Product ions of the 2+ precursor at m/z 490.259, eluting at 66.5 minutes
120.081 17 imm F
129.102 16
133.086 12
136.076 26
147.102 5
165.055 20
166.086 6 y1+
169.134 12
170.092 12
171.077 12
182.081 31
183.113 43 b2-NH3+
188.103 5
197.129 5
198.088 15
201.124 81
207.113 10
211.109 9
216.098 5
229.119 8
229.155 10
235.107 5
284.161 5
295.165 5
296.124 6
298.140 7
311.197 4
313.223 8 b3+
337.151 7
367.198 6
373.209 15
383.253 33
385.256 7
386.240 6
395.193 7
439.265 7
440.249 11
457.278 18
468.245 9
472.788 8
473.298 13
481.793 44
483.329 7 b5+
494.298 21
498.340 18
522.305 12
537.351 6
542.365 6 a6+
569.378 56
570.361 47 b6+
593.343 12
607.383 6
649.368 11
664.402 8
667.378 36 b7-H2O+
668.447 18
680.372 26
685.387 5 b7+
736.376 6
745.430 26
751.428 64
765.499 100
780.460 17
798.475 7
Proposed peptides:
1) KALGISDEF (99%)
Modified residues: none; Explained intensity: 16%; Backbone bonds with an ion: 5 of 8; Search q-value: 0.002; Source protein: Protein FAM161A (FAM161A, Q3B820); Position in protein: 577-585; Protein's organism: Homo sapiens; Observed mass: 978.503 Da; Order not shown by the fragments: K1-L3, G4-I5
Probably co-isolated: EVSGIKALY (2+), giving y1+ 182.081, b2+ 229.119, y2+ 295.165, y4+ 494.298, y5+ 607.383, y6+ 664.402, b8+ 798.475

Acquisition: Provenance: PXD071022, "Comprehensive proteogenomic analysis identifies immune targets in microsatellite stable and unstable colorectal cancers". Organism: Homo sapiens. The sample: material: primary tumor tissue (colon); clinical group: colorectal adenocarcinoma; extract: HLA class I peptides (W6/32 immunoprecipitation). A protease was not used on the sample before the peptides were measured. Instrument of acquisition: Orbitrap Ascend.